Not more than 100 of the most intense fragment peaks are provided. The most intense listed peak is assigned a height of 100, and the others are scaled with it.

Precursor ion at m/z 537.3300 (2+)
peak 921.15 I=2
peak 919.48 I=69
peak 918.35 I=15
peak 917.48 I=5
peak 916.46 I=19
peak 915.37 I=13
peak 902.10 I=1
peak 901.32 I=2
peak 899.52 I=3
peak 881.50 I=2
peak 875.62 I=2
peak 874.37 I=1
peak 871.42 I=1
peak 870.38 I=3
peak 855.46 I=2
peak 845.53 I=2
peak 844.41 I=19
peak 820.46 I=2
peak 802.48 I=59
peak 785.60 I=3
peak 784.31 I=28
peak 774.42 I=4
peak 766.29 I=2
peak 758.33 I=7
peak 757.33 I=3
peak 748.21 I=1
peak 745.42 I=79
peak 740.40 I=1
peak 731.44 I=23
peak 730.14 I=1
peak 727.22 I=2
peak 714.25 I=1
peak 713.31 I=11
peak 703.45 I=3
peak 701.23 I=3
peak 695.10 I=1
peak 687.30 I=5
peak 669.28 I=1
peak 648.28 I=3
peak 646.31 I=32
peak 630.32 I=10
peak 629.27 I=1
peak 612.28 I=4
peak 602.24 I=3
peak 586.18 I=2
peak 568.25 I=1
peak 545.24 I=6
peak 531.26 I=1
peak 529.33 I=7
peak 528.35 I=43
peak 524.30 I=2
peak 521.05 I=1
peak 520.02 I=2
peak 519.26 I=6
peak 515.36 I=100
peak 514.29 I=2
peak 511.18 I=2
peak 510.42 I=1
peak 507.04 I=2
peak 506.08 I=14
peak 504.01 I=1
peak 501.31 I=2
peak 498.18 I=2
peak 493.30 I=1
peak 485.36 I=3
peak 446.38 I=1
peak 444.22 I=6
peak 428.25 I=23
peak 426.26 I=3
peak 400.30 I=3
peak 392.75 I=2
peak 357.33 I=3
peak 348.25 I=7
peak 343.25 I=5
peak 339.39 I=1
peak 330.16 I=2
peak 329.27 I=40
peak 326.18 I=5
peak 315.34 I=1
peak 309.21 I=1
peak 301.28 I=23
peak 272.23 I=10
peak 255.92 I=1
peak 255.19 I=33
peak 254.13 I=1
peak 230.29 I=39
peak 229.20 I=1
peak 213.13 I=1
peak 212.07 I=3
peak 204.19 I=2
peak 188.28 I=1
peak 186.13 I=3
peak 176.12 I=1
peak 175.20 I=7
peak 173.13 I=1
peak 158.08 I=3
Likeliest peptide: [+229.1629]-VVTTTAPR (99%)
Calculated mass: 1072.6443 Da; Error: +1.0 ppm; Share of listed intensity explained: 49%; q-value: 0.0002; Source protein: Saposin B-type domain-containing protein (PAPYR_2130, A0ABQ8UW07); Protein positions: 253-260; Protein's organism: Paratrimastix pyriformis; Measured neutral mass: 1072.645 Da
Fragment assignments:
745.42  y7
802.48  b6
528.35  prec-H2O++
329.27  b1
255.19  y2-NH3
646.31  y6
428.25  b2
731.44  b5
301.28  a1
713.31  b5-H2O
272.23  y2
630.32  b4
175.20  y1
444.22  y4
545.24  y5
343.25  y3
326.18  y3-NH3
899.52  b7
400.30  a2
426.26  y4-H2O
158.08  y1-NH3
703.45  a5
881.50  b7-H2O
714.25  b5-H2O M+1

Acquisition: Sampled organism(s): Paratrimastix pyriformis. The sample: material: cells; tmt channels: differential centrifugation subcellular fractions (LOPIT). Cleavage enzyme: trypsin. Spectra from Orbitrap Fusion, fragmentation method CID. Fragments were measured at unit resolution, so match them within 0.5 m/z.